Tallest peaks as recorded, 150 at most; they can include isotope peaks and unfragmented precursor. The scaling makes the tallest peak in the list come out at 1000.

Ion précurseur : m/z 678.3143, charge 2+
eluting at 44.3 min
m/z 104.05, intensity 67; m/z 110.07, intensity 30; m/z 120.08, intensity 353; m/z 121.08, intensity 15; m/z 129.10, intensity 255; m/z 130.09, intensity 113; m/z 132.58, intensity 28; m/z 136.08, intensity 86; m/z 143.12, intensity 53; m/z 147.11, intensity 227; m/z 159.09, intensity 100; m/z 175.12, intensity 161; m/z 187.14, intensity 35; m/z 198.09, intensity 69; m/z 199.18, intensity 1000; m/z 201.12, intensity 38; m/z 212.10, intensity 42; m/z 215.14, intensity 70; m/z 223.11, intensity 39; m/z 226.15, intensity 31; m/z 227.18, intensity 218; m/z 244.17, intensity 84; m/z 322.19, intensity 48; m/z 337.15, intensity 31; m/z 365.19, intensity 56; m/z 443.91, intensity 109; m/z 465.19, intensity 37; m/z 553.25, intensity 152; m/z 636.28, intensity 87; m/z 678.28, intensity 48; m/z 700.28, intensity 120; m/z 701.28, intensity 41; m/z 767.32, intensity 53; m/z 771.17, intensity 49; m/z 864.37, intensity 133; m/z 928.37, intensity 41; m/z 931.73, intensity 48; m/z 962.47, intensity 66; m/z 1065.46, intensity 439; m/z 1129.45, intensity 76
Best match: IISGGPMM[Oxidation]GMSMK
Estimated confidence: 90%
Mods: oxidation on M8
Molecular formula: C55H98N14O17S4
Theoretical neutral mass: 1354.6117 Da
Mass error: +1.7 ppm
Bonds covered: 6 of 12
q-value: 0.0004
Residues whose order the peaks leave open: S3-G5, P6-M7, G9-M10, S11-M12
Identified fragments:
147.11 y1
365.19 y3
553.25 y5
700.28 y6
928.37 y8
1129.45 y11
227.18 b2
129.10 y1-H2O
130.09 y1-NH3
636.28 y6-CH4SO
767.32 y7-CH4SO
1065.46 y11-CH4SO
199.18 a2
201.12 internal IS
212.10 internal GGP
104.05 M immonium

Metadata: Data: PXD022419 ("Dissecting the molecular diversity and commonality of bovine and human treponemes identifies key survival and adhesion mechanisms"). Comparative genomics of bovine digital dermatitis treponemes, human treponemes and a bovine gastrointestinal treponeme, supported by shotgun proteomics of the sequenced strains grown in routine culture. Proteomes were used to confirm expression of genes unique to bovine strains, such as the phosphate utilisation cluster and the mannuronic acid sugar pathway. Experimental condition: material: cell pellet. Proteins were proteolysed with trypsin. The mass spectrometer was Q Exactive.